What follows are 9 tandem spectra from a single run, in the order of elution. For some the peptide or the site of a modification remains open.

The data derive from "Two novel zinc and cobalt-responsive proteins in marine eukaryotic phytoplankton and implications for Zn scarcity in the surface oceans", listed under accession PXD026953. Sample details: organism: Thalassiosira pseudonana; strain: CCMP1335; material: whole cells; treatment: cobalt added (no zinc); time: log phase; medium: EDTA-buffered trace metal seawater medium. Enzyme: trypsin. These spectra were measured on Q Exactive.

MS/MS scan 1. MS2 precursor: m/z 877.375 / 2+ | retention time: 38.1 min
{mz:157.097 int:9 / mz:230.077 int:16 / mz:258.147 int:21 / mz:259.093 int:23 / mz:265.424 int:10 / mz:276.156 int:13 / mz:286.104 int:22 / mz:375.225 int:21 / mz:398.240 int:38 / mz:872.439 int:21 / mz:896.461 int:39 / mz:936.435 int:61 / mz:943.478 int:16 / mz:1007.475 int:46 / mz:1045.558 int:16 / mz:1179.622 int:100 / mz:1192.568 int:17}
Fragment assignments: 258.147 (y2-H2O) | 259.093 (EE internal) | 276.156 (y2) | 286.104 (b3-H2O) | 375.225 (y3) | 872.439 (y8-CH4SO) | 936.435 (y8) | 943.478 (y9-CH4SO) | 1007.475 (y9)
Candidate: SSEEENAAGM[+15.9949]EVEVEK [good, 90%]
Matched intensity: 50%

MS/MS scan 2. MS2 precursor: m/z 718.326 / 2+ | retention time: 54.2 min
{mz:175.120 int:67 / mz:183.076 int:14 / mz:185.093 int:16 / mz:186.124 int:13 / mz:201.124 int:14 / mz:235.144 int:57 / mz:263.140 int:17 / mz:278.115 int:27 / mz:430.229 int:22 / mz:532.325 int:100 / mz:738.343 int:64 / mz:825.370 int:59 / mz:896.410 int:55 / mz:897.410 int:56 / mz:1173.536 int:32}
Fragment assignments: 175.120 (y1) | 185.093 (SP internal) | 235.144 (a2) | 263.140 (b2) | 278.115 (YN internal) | 738.343 (y6) | 825.370 (y7) | 896.410 (y8) | 897.410 (y8 M+1)
Candidate: VYNYASPYTSDR [good, 90%]
Matched intensity: 68% | Peptide ends: one end was not made by the enzyme

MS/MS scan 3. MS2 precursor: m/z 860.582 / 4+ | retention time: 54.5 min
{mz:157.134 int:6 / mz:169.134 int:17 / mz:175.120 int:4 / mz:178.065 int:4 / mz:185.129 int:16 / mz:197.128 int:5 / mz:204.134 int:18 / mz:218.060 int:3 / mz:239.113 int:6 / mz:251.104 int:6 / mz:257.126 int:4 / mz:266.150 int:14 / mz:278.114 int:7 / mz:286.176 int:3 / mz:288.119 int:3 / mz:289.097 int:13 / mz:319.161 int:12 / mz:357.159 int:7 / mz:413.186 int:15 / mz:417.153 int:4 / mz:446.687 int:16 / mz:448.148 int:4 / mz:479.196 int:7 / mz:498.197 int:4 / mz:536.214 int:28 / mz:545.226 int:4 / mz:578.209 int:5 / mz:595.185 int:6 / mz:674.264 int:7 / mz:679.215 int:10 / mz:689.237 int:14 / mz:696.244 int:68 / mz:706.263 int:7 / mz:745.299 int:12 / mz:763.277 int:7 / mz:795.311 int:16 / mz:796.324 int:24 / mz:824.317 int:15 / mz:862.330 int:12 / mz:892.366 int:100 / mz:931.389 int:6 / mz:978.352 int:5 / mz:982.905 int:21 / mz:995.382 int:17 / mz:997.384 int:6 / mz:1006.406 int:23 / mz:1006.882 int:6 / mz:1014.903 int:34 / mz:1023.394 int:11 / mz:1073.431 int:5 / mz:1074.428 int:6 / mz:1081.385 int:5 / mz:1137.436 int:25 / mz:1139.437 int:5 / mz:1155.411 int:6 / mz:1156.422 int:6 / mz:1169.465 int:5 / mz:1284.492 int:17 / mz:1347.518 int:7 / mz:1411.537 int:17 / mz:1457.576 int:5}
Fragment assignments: 157.134 (a2) | 169.134 (PV-CO internal) | 185.129 (b2) | 197.128 (PV internal) | 204.134 (y2) | 218.060 (C[+57.0215]G internal) | 257.126 (QQ internal) | 266.150 (PPA internal) | 278.114 (YN internal) | 286.176 (b3) | 288.119 (ATD internal) | 289.097 (C[+57.0215]Q internal) | 319.161 (y3) | 357.159 (PVC[+57.0215] internal) | 413.186 (PPAM[+15.9949] internal) | 417.153 (C[+57.0215]QQ internal) | 446.687 (y8^2+) | 448.148 (C[+57.0215]TAD internal) | 479.196 (y4) | 536.214 (y5) | 674.264 (PPAM[+15.9949]C[+57.0215]T internal) | 679.215 (y6-NH3) | 689.237 (PVC[+57.0215]GC[+57.0215]D internal) | 696.244 (y6) | 795.311 (y7) | 796.324 (a7) | 824.317 (b7) | 892.366 (y8) | 978.352 (b9-NH3) | 982.905 (y18-CH4SO^2+) | 995.382 (b9) | 1006.406 (y9) | 1014.903 (y18^2+) | 1155.411 (b10) | 1156.422 (b10 M+1) | 1169.465 (y10) | 1284.492 (y11) | 1411.537 (b12)
Candidate: IATDM[+31.9898]MEGNC[+57.0215]QQPPAM[+15.9949]C[+57.0215]TADYNPVC[+57.0215]GC[+57.0215]DGK [tentative, 45%]; or IATDMM[+31.9898]EGNC[+57.0215]QQPPAM[+15.9949]C[+57.0215]TADYNPVC[+57.0215]GC[+57.0215]DGK [speculative, 35%]; or something else [speculative, 20%]
These differ only in where the modification sits.

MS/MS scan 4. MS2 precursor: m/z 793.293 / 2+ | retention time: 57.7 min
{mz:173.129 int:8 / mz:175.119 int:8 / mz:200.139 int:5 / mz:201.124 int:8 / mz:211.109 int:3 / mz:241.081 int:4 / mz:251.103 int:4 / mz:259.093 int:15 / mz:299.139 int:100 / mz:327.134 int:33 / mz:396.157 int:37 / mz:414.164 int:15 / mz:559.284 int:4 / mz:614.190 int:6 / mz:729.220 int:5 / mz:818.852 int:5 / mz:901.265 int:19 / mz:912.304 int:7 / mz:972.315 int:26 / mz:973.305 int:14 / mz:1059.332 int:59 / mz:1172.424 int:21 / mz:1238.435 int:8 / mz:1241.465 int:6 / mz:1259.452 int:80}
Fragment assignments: 173.129 (SI-CO internal) | 201.124 (SI internal) | 251.103 (YS internal) | 259.093 (y2-H2O) | 299.139 (a2) | 327.134 (b2) | 396.157 (b3-H2O) | 414.164 (b3) | 614.190 (y5) | 729.220 (y6) | 901.265 (y8) | 972.315 (y9) | 1059.332 (y10) | 1172.424 (y11) | 1238.435 (b11) | 1259.452 (y12)
Candidate: YYSISAGDDEDAEE + a sodium ion in place of a proton (+21.982 Da) (site open) [good, 90%]

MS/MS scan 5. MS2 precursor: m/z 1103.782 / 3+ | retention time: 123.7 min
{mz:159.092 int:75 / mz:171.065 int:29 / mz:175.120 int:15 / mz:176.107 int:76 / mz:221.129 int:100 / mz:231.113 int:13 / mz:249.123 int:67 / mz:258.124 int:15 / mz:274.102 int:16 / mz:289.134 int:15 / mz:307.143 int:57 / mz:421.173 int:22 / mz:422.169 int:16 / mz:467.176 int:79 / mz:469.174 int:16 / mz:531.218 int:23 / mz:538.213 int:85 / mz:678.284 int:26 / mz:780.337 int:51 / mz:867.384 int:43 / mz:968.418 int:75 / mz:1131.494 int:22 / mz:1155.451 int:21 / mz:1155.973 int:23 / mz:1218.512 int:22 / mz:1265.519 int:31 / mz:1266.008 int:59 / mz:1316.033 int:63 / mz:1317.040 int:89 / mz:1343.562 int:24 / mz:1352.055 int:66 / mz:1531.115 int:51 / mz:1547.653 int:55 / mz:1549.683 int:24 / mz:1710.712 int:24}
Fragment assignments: 159.092 (imm W) | 221.129 (a2) | 231.113 (b2-H2O) | 249.123 (b2) | 258.124 (WA internal) | 274.102 (TGD internal) | 289.134 (y2-H2O) | 307.143 (y2) | 421.173 (b4) | 422.169 (NYGS internal) | 467.176 (y3) | 538.213 (y4) | 678.284 (b6) | 780.337 (y6) | 867.384 (y7) | 968.418 (y8) | 1131.494 (y9) | 1155.451 (y20^2+) | 1218.512 (y10) | 1265.519 (y22^2+) | 1316.033 (y23^2+) | 1547.653 (y14) | 1710.712 (y15)
Candidate: FTGDWATGYC[+57.0215]STHNYGSGQSYTSELAC[+57.0215]C[+57.0215]K isolated at M+1 [tentative, 45%]; or FTGDWATGYC[+57.0215]STHN[+0.9840]YGSGQSYTSELAC[+57.0215]C[+57.0215]K [speculative, 35%]; or something else [speculative, 20%]
Either deamidation, or the instrument picked a heavier isotope.

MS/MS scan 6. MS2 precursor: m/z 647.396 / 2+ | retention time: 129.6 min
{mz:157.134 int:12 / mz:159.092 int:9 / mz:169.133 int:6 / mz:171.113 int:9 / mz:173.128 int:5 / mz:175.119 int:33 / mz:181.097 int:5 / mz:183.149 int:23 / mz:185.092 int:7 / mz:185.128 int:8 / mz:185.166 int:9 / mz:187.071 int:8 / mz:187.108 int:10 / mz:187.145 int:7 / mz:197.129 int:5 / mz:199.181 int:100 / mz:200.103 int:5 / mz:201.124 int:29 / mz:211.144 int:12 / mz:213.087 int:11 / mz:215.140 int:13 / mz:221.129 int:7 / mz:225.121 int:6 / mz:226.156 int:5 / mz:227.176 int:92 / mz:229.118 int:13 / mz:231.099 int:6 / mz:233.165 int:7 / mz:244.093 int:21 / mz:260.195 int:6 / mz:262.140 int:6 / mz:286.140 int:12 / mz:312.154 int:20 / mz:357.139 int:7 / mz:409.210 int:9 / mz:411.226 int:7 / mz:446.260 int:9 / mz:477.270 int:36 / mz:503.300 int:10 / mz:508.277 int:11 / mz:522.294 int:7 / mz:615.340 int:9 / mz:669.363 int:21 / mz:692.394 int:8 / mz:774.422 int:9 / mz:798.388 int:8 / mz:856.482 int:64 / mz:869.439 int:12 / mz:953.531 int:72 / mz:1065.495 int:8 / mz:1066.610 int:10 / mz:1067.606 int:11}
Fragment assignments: 157.134 (LA-CO internal) | 183.149 (LP-CO internal) | 185.092 (PD-CO internal) | 185.128 (LA internal) | 187.071 (AD internal) | 199.181 (a2) | 211.144 (LP internal) | 213.087 (PD internal) | 227.176 (b2) | 262.140 (y2) | 312.154 (PDV internal) | 409.210 (PPDV internal) | 411.226 (PDVV internal) | 446.260 (y4) | 477.270 (y9^2+) | 508.277 (PPDVV internal) | 856.482 (y8) | 953.531 (y9) | 1066.610 (y10) | 1067.606 (y10 M+1)
Candidate: LILPPDVVLADK isolated at M+1 [fair, 80%]; or something else [speculative, 20%]

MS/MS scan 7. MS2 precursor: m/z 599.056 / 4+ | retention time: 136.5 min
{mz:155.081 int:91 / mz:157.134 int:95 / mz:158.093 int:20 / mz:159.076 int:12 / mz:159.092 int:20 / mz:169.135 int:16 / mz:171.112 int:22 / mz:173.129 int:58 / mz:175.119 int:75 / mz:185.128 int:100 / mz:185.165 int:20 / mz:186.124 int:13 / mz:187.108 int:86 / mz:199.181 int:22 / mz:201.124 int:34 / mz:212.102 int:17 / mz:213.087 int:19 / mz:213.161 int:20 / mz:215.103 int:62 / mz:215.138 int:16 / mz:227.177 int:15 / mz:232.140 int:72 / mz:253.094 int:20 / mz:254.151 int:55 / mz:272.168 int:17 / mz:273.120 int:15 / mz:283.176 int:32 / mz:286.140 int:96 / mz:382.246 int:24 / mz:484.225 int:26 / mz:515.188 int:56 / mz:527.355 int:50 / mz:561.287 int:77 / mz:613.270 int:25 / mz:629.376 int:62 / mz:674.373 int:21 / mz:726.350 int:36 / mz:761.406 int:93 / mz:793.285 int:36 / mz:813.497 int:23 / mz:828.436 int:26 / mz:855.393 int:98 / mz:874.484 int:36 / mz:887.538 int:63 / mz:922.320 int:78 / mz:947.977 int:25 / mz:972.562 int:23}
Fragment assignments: 157.134 (a2) | 158.093 (y1-NH3) | 175.119 (y1) | 185.128 (b2) | 232.140 (y2) | 254.151 (VPG internal) | 286.140 (AVD internal) | 382.246 (PGVK internal) | 484.225 (y4) | 613.270 (y5) | 726.350 (y6) | 855.393 (y7)
Candidate: LAVDVPGVKPDAM[+15.9949]QVELEHDGR isolated at M+2 [tentative, 55%]; or LAVDVP[+15.9949]GVKPDAMQVELEHDGR isolated at M+2 [speculative, 30%]; or something else [speculative, 15%]
These differ only in where the modification sits.

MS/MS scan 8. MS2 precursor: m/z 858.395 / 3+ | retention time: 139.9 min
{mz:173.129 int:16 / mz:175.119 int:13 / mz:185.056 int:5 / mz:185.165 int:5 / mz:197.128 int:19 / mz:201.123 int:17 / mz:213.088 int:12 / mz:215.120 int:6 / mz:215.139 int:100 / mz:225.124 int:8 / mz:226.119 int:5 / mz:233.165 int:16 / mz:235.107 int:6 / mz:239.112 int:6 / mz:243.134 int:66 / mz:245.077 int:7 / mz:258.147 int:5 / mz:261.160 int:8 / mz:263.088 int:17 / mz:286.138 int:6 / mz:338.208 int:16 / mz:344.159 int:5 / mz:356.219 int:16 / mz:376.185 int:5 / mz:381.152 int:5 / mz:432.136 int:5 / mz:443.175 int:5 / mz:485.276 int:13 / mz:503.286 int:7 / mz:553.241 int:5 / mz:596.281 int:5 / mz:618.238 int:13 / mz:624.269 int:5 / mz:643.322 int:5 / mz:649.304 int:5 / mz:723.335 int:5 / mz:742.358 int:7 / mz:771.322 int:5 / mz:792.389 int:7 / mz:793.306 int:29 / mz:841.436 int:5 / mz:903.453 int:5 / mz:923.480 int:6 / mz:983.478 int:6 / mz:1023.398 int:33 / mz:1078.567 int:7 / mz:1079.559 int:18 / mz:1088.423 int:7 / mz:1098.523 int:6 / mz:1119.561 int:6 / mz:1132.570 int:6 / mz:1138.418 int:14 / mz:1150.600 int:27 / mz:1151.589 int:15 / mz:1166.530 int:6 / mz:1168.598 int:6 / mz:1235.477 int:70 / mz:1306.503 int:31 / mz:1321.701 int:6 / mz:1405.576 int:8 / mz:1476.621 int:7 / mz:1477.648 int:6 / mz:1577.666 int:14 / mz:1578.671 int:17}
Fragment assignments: 213.088 (PD internal) | 215.139 (a2) | 225.124 (b2-H2O) | 233.165 (LF-CO internal) | 239.112 (HT internal) | 243.134 (b2) | 261.160 (LF internal) | 338.208 (b3-H2O) | 356.219 (b3) | 376.185 (FLD internal) | 381.152 (DQH internal) | 432.136 (y3) | 443.175 (PDTE internal) | 485.276 (b4-H2O) | 503.286 (b4) | 793.306 (y6) | 841.436 (b7-H2O) | 1023.398 (y8) | 1079.559 (b9-H2O) | 1138.418 (y9) | 1150.600 (b10-H2O) | 1151.589 (b10-NH3) | 1168.598 (b10) | 1235.477 (y10) | 1306.503 (y11) | 1321.701 (b12-NH3) | 1405.576 (y12) | 1476.621 (y13) | 1577.666 (y14) | 1578.671 (y14 M+1)
Candidate: ELLFLDQHTAVAPDTEPTYFDE, carrying a sodium ion in place of a proton (+21.982 Da) at an undetermined site [good, 90%]

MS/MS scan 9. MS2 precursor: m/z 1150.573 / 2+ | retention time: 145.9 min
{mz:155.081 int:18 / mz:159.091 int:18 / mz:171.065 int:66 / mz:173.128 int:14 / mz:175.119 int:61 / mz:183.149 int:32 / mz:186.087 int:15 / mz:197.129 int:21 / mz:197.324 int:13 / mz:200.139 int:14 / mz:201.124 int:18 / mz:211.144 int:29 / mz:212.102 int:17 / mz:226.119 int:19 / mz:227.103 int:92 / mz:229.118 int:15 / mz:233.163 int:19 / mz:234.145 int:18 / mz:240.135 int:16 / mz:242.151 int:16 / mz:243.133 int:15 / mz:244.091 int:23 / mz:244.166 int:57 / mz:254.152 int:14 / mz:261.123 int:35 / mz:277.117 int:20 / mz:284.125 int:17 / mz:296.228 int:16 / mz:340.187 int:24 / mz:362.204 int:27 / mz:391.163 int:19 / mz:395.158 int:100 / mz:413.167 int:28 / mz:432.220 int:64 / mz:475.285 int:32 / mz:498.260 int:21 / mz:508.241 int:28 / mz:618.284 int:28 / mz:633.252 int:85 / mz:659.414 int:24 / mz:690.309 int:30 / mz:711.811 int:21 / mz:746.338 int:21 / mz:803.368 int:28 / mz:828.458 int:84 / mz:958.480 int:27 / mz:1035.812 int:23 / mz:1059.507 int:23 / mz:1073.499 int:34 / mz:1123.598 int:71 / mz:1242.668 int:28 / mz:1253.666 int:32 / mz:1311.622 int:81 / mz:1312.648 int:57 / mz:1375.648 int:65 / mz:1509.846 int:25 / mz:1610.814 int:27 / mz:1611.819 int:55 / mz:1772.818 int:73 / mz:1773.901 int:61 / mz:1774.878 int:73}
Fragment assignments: 234.145 (y2) | 242.151 (LGA internal) | 284.125 (b3) | 340.187 (PEI internal) | 362.204 (y4) | 395.158 (b4-H2O) | 413.167 (b4) | 475.285 (y5) | 508.241 (b5-H2O) | 659.414 (y7) | 1123.598 (y11) | 1610.814 (y16) | 1611.819 (y16 M+1) | 1773.901 (y17)
Candidate: EGPEIYSDATISYVDAILGASK isolated at M+1 [good, 90%]
Matched intensity: 25%